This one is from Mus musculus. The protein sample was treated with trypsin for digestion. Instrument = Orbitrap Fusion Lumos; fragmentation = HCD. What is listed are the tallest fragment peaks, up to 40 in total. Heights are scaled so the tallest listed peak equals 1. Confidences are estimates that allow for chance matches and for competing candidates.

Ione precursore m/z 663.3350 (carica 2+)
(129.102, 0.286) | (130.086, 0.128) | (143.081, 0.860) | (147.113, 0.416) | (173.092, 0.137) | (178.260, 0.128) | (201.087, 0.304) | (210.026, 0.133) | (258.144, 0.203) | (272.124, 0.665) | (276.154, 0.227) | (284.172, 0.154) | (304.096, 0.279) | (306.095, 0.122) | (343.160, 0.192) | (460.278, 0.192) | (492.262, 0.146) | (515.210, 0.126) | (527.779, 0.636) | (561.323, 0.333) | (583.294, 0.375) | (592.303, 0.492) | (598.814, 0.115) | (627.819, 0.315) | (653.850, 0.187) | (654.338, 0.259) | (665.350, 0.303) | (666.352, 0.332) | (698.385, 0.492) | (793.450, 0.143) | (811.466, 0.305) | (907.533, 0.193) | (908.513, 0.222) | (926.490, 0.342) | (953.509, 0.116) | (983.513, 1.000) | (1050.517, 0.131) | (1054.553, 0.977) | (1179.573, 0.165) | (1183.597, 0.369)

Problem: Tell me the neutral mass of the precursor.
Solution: 1324.655 Da, from (m/z − 1.00728) × 2.

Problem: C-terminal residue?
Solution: Lysine, written K.

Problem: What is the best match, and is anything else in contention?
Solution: AAEAGDLHTALEK (prob. 99%)

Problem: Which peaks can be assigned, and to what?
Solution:
| m/z | ion |
|---|---|
| 129.102 | y1-H2O |
| 130.086 | y1-NH3 |
| 143.081 | b2 |
| 147.113 | y1 |
| 173.092 | internal-TA |
| 201.087 | internal-AE |
| 258.144 | y2-H2O |
| 272.124 | b3 |
| 276.154 | y2 |
| 343.160 | b4 |
| 460.278 | y4 |
| 492.262 | y9(2+) |
| 515.210 | b6 |
| 527.779 | y10(2+) |
| 561.323 | y5 |
| 583.294 | y11-H2O(2+) |
| 592.303 | y11(2+) |
| 627.819 | y12(2+) |
| 654.338 | precursor-H2O(2+) |
| 698.385 | y6 |
| 793.450 | y7-H2O |
| 811.466 | y7 |
| 926.490 | y8 |
| 983.513 | y9 |
| 1050.517 | b11 |
| 1054.553 | y10 |
| 1179.573 | b12 |
| 1183.597 | y11 |